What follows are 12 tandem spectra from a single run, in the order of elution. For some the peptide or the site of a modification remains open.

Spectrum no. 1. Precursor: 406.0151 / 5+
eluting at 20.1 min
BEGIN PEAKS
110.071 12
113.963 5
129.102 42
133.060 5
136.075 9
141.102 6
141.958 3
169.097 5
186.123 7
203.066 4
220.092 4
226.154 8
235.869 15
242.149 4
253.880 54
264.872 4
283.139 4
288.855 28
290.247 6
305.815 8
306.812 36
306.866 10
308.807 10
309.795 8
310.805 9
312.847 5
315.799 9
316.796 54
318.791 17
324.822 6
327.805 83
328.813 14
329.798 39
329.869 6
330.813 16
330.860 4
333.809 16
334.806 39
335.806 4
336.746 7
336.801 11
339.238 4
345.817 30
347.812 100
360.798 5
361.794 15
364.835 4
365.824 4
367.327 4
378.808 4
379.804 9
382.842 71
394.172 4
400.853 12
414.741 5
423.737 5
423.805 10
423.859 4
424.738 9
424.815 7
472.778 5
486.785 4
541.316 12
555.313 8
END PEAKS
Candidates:
- TPKIQVYSRHPAENGKSN, 0.60
- something else, 0.40
Marked peaks:
immonium H 110.071
y1 133.060
immonium Y 136.075
y2-17 203.066
y2 220.092

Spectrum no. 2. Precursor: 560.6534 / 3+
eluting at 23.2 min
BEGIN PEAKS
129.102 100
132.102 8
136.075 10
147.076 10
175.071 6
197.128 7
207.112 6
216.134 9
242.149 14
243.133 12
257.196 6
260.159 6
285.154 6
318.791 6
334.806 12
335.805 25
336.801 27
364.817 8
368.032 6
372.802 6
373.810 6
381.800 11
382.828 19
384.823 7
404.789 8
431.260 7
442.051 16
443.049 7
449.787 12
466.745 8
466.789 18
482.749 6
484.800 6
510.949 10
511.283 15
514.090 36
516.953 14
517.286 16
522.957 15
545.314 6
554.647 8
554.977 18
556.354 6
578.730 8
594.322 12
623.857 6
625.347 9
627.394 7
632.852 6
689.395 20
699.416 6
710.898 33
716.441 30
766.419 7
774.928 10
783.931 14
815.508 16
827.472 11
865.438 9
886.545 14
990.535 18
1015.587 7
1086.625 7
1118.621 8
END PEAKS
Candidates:
- SSKKYAEAVTRAKQI, 0.99
Protein match: Phosphoglycerate kinase 1 (PGK1, P00558)
Marked peaks:
y1 132.102
immonium Y 136.075
a2 147.076
b2 175.071
b4^2 216.134
y2-18 242.149
y2-17 243.133
y2 260.159
b3-18 285.154
b4 431.260
prec-18^3 554.647
prec-17^3 554.977
b5 594.322
y11^2 625.347
y12^2 689.395
y6-17 699.416
b13^2 710.898
y6 716.441
b14-17^2 766.419
b14^2 774.928
y7 815.508
b8 865.438
y8 886.545
y9 1015.587
y10 1086.625

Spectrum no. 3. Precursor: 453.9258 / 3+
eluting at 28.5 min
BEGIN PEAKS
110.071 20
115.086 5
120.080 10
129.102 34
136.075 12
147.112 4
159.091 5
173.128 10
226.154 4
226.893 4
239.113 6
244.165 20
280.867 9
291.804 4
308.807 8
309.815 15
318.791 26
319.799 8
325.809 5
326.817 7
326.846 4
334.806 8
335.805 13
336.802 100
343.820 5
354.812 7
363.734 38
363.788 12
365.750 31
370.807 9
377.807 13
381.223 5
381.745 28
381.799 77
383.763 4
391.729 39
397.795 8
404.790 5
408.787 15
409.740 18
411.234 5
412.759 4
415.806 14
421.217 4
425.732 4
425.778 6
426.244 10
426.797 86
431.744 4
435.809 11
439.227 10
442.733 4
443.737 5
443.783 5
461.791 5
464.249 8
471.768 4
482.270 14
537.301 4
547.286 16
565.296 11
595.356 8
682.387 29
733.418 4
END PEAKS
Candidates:
- KATYTISITHPK, 0.99
Protein match: Glutamyl aminopeptidase (ENPEP, Q07075)
Marked peaks:
immonium H 110.071
y1-18 129.102
immonium Y 136.075
y1 147.112
y2-18 226.154
y2 244.165
y3 381.223
b4 464.249
y4 482.270
a5 537.301
b5-18 547.286
b5 565.296
y5 595.356
y6 682.387

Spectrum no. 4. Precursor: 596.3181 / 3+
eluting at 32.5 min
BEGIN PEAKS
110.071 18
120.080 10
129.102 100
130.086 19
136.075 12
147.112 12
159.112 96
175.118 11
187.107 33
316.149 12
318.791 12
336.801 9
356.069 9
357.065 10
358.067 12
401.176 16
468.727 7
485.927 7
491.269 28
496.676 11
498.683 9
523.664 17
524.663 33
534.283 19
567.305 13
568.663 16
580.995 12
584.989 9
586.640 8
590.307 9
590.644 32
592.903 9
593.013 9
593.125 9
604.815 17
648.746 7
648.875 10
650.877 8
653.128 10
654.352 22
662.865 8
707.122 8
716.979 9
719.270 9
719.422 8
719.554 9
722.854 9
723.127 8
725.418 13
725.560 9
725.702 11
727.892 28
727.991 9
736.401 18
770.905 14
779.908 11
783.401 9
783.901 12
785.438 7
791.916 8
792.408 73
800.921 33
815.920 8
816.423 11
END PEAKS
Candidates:
- SVEFVCKRGYRLSSR, 0.90
Protein match: Complement factor H (CFH, P08603)
Marked peaks:
immonium F 120.080
immonium Y 136.075
a2 159.112
y1 175.118
b2 187.107
b3 316.149
y12^3 491.269
y13^3 534.283
y14^3 567.305
prec-18^3 590.307
prec-17^3 590.644
y10-17^2 604.815
y11-17^2 654.352
y11^2 662.865
y12-17^2 727.892
y12^2 736.401
y13-18^2 791.916
y13-17^2 792.408
y13^2 800.921

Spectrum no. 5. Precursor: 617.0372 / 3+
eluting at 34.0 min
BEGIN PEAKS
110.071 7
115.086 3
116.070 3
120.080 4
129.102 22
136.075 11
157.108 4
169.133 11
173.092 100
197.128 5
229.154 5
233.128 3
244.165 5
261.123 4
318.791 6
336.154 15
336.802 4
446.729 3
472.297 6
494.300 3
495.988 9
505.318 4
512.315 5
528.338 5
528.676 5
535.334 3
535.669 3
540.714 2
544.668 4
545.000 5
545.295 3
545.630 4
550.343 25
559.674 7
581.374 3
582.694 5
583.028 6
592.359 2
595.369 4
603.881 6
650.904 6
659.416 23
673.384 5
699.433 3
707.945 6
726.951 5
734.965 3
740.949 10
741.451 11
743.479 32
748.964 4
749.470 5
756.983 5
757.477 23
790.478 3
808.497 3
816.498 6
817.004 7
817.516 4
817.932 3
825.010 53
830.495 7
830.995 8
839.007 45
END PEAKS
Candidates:
- RFKAIKARFAKPVYPG, 0.90
Protein match: Peroxisomal multifunctional enzyme type 2 (HSD17B4, P51659)
Marked peaks:
immonium F 120.080
immonium Y 136.075
int. PV-28 169.133
y2 173.092
int. PV 197.128
int. YP-28 233.128
int. YP 261.123
y3 336.154
b10^2 595.369
b11-17^2 650.904
b11^2 659.416
b12-17^2 699.433
b12^2 707.945
b13-17^2 748.964
b13-17^2 isotope 749.470
b13^2 757.477
b14-17^2 830.495
b14-17^2 isotope 830.995
b14^2 839.007

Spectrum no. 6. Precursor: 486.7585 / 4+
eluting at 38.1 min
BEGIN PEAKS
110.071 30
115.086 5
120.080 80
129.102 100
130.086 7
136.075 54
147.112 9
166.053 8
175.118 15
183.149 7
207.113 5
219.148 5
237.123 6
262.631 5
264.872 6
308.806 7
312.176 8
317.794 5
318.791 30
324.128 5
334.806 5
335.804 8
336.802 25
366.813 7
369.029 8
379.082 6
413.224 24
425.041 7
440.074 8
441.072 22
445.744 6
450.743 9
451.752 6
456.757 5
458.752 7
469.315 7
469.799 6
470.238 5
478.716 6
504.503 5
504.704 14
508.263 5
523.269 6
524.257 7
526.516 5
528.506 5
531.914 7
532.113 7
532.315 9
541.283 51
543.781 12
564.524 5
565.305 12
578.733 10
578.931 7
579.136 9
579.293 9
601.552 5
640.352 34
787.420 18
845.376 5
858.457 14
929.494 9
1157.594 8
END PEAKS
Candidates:
- IKADHVSTYAAFVQTHR, 0.98
Protein match: HLA class II histocompatibility antigen, DP alpha 1 chain (HLA-DPA1, P20036)
Marked peaks:
immonium H 110.071
immonium F 120.080
immonium Y 136.075
y1 175.118
y3^2 207.113
y4-17^2 262.631
y2 312.176
int. ADH 324.128
y3 413.224
b9^2 508.263
y4-18 523.269
y4-17 524.257
y4 541.283
b10^2 543.781
b5 565.305
b11^2 579.293
y5 640.352
y6 787.420
y7 858.457
y8 929.494
b11 1157.594

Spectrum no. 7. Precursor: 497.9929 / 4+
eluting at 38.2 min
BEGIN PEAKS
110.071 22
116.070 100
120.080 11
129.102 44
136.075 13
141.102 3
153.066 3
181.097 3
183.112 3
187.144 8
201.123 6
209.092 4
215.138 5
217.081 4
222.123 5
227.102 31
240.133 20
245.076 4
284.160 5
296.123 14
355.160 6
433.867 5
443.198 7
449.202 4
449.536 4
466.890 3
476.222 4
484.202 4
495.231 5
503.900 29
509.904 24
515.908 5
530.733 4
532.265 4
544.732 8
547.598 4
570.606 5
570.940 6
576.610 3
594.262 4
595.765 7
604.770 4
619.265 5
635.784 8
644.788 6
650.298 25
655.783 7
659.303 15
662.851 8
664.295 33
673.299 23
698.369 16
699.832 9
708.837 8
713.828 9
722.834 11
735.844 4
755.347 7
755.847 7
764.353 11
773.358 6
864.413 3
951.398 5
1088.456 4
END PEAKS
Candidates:
- EKDEYACRVNHVTLSQP, 0.90
Protein match: Beta-2-microglobulin (B2M, P61769)
Marked peaks:
immonium H 110.071
y1 116.070
immonium Y 136.075
int. VT-18 183.112
int. TL-28 187.144
int. VT 201.123
int. TL 215.138
int. DE-28 217.081
y2-17 227.102
b2-18 240.133
int. DE 245.076
b3-18 355.160
b11^3 449.202
b11^3 isotope 449.536
b4-18 484.202
b13^3 515.908
b10-18^2 595.765
b10^2 604.770
b11-18^2 664.295
b11^2 673.299
b12-18^2 713.828
b12^2 722.834
b13-18^2 764.353
b13^2 773.358
b15-18^2 864.413

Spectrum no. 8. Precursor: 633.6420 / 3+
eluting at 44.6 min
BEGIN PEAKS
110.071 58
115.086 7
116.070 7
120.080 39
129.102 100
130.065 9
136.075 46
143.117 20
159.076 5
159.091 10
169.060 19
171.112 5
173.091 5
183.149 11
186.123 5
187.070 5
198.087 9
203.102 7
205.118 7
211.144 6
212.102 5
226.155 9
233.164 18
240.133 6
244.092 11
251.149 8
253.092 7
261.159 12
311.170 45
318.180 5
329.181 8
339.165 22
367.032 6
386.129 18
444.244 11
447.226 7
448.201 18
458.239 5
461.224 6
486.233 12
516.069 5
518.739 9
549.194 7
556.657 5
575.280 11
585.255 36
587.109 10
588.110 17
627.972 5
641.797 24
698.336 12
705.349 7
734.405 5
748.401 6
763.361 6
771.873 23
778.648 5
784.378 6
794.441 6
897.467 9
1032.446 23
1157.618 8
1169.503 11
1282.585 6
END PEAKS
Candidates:
- EGGIFILHGNRGVYHDD, 0.99
Protein match: Glucoside xylosyltransferase 1 (GXYLT1, Q4G148)
Marked peaks:
immonium H 110.071
immonium F 120.080
immonium Y 136.075
int. GI-28 143.117
a2 159.076
b2-18 169.060
int. GI 171.112
b2 187.070
int. IF-28 233.164
b3 244.092
int. LH 251.149
int. HD 253.092
int. IF 261.159
int. GIF 318.180
b4-18 339.165
y3 386.129
b5-18 486.233
y4 549.194
y10^2 585.255
y11^2 641.797
y12^2 698.336
y13-17^2 763.361
y13^2 771.873
y9 1032.446
y10 1169.503
y11 1282.585

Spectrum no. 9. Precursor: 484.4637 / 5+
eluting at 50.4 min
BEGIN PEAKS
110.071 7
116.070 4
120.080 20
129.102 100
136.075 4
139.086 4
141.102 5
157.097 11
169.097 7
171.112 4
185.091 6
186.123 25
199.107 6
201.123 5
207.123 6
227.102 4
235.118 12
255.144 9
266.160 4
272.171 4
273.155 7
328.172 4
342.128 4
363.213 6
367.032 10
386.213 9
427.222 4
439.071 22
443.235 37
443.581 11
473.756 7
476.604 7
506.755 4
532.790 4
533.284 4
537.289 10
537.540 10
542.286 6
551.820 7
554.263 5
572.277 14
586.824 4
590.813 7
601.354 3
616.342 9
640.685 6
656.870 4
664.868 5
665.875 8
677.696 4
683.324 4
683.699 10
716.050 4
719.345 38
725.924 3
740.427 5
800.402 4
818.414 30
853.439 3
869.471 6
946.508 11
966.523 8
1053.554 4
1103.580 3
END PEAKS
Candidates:
- GKSPEDLERLLPHKVFEGNRP, 0.99
Protein match: Glucose-6-phosphate isomerase (GPI, P06744)
Marked peaks:
immonium H 110.071
y1 116.070
immonium F 120.080
int. SP-28 157.097
b2-17 169.097
int. SP 185.091
b2 186.123
int. PE-28 199.107
int. PH-28 207.123
int. PE 227.102
int. PH 235.118
b3-18 255.144
int. HK 266.160
y2 272.171
b3 273.155
int. GNR 328.172
int. PED 342.128
int. PHK 363.213
y3 386.213
y4 443.235
y8^2 473.756
b9^2 506.755
y9-18^2 533.284
y9^2 542.286
y5-18 554.263
y5 572.277
y10^2 590.813
b16^3 616.342
y16^3 640.685
y17^3 683.699
y18^3 716.050
y6 719.345
y7-18 800.402
y7 818.414
y8 946.508

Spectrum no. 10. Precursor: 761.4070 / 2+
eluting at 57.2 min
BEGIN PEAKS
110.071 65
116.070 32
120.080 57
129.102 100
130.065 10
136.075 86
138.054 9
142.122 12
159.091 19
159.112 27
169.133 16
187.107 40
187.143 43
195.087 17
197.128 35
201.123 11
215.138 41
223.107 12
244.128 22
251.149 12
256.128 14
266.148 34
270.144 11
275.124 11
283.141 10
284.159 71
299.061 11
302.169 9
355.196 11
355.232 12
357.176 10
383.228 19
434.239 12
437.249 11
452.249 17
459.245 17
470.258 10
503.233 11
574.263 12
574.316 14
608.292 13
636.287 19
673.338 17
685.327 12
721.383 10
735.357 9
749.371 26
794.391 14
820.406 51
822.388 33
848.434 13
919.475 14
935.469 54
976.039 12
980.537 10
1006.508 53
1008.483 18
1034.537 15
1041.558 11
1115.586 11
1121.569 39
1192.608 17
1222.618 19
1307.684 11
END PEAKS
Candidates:
- LTSVSVFVDHHLAP, 0.99
Marked peaks:
immonium H 110.071
y1 116.070
immonium F 120.080
y2 187.107
a2 187.143
b2-18 197.128
b2 215.138
b3-18 284.159
b3 302.169
b4-18 383.228
y4 437.249
int. HHLA 459.245
b5-18 470.258
int. DHHL 503.233
y8 935.469
y9 1034.537
y10 1121.569
b11 1222.618

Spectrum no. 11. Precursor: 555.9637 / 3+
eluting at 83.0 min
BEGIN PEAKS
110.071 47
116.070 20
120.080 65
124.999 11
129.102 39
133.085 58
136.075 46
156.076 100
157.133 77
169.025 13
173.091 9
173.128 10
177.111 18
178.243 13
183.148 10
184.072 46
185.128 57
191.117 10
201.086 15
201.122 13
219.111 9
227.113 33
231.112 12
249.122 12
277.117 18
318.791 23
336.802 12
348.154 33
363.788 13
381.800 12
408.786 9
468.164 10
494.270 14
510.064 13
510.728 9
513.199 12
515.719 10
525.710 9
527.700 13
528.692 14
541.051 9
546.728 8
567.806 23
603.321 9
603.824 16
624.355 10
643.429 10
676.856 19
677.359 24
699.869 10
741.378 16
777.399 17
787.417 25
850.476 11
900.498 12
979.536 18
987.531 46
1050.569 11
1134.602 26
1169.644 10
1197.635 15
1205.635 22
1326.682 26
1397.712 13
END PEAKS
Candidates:
- LAEFAFSLYRQLAH, 0.99
Protein match: Alpha-1-antitrypsin (SERPINA1, P01009)
Marked peaks:
immonium H 110.071
immonium F 120.080
immonium Y 136.075
y1 156.076
a2 157.133
int. AE-28 173.091
int. SL-28 173.128
b2 185.128
int. FA-28 191.117
int. AE 201.086
int. SL 201.122
int. FA 219.111
y2 227.113
int. EF-28 249.122
int. EF 277.117
int. AEF 348.154
y8^2 494.270
y9^2 567.806
y10^2 603.321
y5 624.355
y11^2 676.856
y11^2 isotope 677.359
y12^2 741.378
y6 787.417
y7 900.498
y8 987.531
y9 1134.602
y10 1205.635
b11 1326.682

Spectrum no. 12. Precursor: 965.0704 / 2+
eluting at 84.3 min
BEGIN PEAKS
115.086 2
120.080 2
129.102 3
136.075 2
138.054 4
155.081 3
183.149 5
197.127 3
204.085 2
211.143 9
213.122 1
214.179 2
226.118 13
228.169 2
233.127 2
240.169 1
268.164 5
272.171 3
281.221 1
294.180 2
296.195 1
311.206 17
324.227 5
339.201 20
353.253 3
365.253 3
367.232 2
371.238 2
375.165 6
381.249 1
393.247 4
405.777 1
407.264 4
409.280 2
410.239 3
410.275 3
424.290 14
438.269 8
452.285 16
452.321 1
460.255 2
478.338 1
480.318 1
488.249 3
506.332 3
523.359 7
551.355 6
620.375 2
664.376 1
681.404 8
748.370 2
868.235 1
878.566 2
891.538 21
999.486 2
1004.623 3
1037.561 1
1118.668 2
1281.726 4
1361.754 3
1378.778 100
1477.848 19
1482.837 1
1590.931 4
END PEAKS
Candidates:
- AGPLIVPYNLPLPGGVVPR, 0.99
Protein match: Galectin-3 (LGALS3, P17931)
Marked peaks:
immonium Y 136.075
int. GP 155.081
int. PL-28 183.149
int. VP 197.127
int. PL 211.143
b3 226.118
int. GPL 268.164
y2 272.171
int. VVP 296.195
a4 311.206
int. PLI 324.227
b4 339.201
y3 371.238
int. PYN 375.165
int. GPLI 381.249
int. PGGVV 410.239
a5 424.290
int. NLPL 438.269
b5 452.285
int. PYNL 488.249
a6 523.359
b6 551.355
y7-17 664.376
y7 681.404
y9 891.538
y10 1004.623
y11 1118.668
y12 1281.726
y13-17 1361.754
y13 1378.778
y14 1477.848
y15 1590.931

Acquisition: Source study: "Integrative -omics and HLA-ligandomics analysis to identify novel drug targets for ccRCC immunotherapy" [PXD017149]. Species sampled: Homo sapiens. The sample: material: tumor tissue; clinical group: clear cell renal cell carcinoma; extract: HLA class II peptides (Tü39 and L243 immunoprecipitation). Measurement was carried out with no protease digestion. Instrument used: LTQ Orbitrap. Fragmentation used: HCD.